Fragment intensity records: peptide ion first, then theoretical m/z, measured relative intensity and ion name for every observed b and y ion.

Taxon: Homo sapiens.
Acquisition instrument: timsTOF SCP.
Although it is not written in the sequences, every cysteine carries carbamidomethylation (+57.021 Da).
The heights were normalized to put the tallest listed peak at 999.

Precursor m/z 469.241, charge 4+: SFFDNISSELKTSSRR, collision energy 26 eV
424.259 : 999 <y7++>
505.284 : 136 <y4+>
532.296 : 783 <y9++>
575.812 : 715 <y10++>
606.332 : 556 <y5+>
632.354 : 749 <y11++>
689.376 : 863 <y12++>
734.427 : 704 <y6+>
746.889 : 522 <y13++>

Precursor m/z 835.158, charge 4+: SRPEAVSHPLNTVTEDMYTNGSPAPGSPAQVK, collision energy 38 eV
392.222 : 695 <y8++>
432.720 : 695 <b8++>
476.267 : 743 <y10++>
519.783 : 231 <y11++>
537.788 : 999 <b10++>
542.330 : 767 <y5+>
594.810 : 621 <b11++>
629.362 : 341 <y6+>
645.333 : 767 <b12++>
686.383 : 889 <y7+>
694.868 : 609 <b13++>
727.373 : 524 <b7+>
745.392 : 292 <b14++>
783.436 : 865 <y8+>
809.913 : 573 <b15++>
854.473 : 244 <y9+>
864.432 : 329 <b8+>
867.426 : 487 <b16++>
932.947 : 292 <b17++>
951.526 : 792 <y10+>
1014.478 : 767 <b18++>
1038.558 : 305 <y11+>
1065.002 : 658 <b19++>

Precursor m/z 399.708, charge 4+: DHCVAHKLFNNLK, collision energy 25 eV
253.093 : 888 <b2+>
260.197 : 454 <y2+>
374.240 : 868 <y3+>
413.124 : 565 <b3+>
424.695 : 999 <b7++>
438.769 : 838 <y7++>
481.237 : 515 <b8++>
512.192 : 333 <b4+>
554.771 : 101 <b9++>
583.229 : 192 <b5+>
720.288 : 404 <b6+>
748.435 : 272 <y6+>

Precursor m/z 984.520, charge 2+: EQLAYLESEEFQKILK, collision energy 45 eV
258.108 : 999 <b2+>
260.197 : 719 <y2+>
371.193 : 613 <b3+>
373.281 : 839 <y3+>
442.230 : 733 <b4+>
501.376 : 679 <y4+>
605.293 : 706 <b5+>
629.434 : 693 <y5+>
718.377 : 999 <b6+>
1034.588 : 666 <y8+>
1063.494 : 493 <b9+>

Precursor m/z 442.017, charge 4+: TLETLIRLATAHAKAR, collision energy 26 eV
215.139 : 221 <b2+>
291.677 : 591 <y5++>
327.196 : 417 <y6++>
374.251 : 791 <y3+>
445.288 : 999 <y4+>
469.780 : 438 <y9++>
547.831 : 102 <y10++>
582.347 : 349 <y5+>
604.373 : 476 <y11++>
653.384 : 200 <y6+>
660.915 : 306 <y12++>
711.439 : 255 <y13++>
754.432 : 276 <y7+>
775.960 : 51 <y14++>

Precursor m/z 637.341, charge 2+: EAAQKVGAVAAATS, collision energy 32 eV
201.087 : 651 <b2+>
278.135 : 707 <y3+>
420.209 : 651 <y5+>
519.277 : 662 <y6+>
528.278 : 932 <b5+>
627.346 : 573 <b6+>
755.405 : 460 <b8+>
854.473 : 270 <b9+>
874.499 : 561 <y10+>
925.510 : 258 <b10+>
996.547 : 999 <b11+>
1067.584 : 370 <b12+>

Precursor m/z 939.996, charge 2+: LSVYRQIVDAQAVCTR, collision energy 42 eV
276.167 : 999 <y2+>
436.197 : 380 <y3+>
606.303 : 143 <y5+>
619.356 : 714 <b5+>
805.398 : 856 <y7+>
1132.578 : 369 <y10+>

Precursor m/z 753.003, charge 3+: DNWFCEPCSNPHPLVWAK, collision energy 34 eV
230.077 : 490 <b2+>
404.229 : 400 <y3+>
416.156 : 949 <b3+>
474.277 : 380 <y8++>
503.298 : 629 <y4+>
563.225 : 819 <b4+>
574.814 : 589 <y10++>
616.382 : 599 <y5+>
654.830 : 519 <y11++>
703.356 : 999 <y12++>
713.434 : 839 <y6+>
723.255 : 669 <b5+>
767.877 : 689 <y13++>
847.893 : 549 <y14++>
850.493 : 240 <y7+>
921.427 : 430 <y15++>
947.546 : 280 <y8+>
949.351 : 120 <b7+>
1148.621 : 400 <y10+>

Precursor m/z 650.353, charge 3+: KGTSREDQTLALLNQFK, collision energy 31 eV
294.181 : 619 <y2+>
381.729 : 619 <y6++>
387.691 : 610 <b7++>
417.248 : 822 <y7++>
422.240 : 424 <y3+>
451.720 : 999 <b8++>
502.244 : 893 <b9++>
536.283 : 380 <y4+>
558.786 : 592 <b10++>
594.304 : 707 <b11++>
645.856 : 212 <y11++>
649.367 : 583 <y5+>
650.846 : 760 <b12++>
707.388 : 327 <b13++>
762.451 : 177 <y6+>
764.410 : 486 <b14++>
774.374 : 716 <b7+>
828.439 : 539 <b15++>
831.944 : 248 <y14++>
833.488 : 416 <y7+>
882.468 : 398 <y15++>
902.433 : 530 <b8+>
910.979 : 177 <y16++>
946.572 : 442 <y8+>

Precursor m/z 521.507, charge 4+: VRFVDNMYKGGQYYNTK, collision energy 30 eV
248.160 : 566 <y2+>
256.177 : 759 <b2+>
362.203 : 650 <y3+>
366.195 : 108 <b6++>
403.245 : 277 <b3+>
465.719 : 951 <y8++>
525.267 : 313 <y4+>
529.767 : 566 <y9++>
617.341 : 241 <b5+>
676.819 : 361 <y11++>
688.330 : 481 <y5+>
698.346 : 999 <b12++>
731.383 : 650 <b6+>
861.409 : 650 <b14++>
930.432 : 505 <y8+>